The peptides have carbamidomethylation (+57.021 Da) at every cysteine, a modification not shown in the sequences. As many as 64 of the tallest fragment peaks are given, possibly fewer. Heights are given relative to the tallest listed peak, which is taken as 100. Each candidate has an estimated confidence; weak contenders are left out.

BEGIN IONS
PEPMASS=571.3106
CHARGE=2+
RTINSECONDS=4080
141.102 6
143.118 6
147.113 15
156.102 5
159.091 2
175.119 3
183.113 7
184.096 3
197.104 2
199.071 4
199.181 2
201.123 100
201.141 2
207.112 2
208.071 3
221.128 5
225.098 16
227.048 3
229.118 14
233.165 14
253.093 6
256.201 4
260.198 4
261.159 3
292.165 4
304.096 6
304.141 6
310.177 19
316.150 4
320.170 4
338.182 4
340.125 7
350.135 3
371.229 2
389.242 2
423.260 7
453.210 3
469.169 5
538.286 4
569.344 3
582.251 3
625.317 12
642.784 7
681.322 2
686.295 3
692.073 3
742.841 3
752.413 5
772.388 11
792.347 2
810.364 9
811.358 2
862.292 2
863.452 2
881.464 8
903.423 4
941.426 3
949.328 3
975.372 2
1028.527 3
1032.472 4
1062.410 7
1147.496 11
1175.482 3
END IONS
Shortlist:
- LFESYIELK (fairly high)
Formula: C55H84N10O16; Calculated mass: 1140.6067 Da; Mass error: -0.0 ppm; Backbone bonds with an ion: 6 of 8; Source protein: Exocyst complex component 2 (EXOC2, E1BDW9); Location: 759-767; Observed mass: 1140.607 Da; Order not fixed by the main ion series: S4-I6
Matched peaks:
| m/z | ion |
|---|---|
| 147.113 | y1 |
| 260.198 | y2 |
| 389.242 | y3 |
| 752.413 | y6 |
| 881.464 | y7 |
| 1028.527 | y8 |
| 261.159 | b2 |
| 371.229 | y3-18 |
| 863.452 | y7-18 |
| 233.165 | a2 |
Probable co-eluting peptide: DLISHDEMFSDIYK, 3+, precursor 571.60. Ions: b2 229.118, y2 310.177, y3 423.260, y4 538.286, y5 625.317, b6 681.322, y6 772.388, b7 810.364, y7 903.423, y8 1032.472, y9 1147.496

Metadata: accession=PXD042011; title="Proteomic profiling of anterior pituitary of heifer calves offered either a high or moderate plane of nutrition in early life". The biological source of the sample is Bos taurus. Sample conditions: material: anterior pituitary; treatment: high plane of nutrition; time: 21 weeks of age. Peptides were generated by digestion with trypsin. Measured on Q Exactive HF (HCD).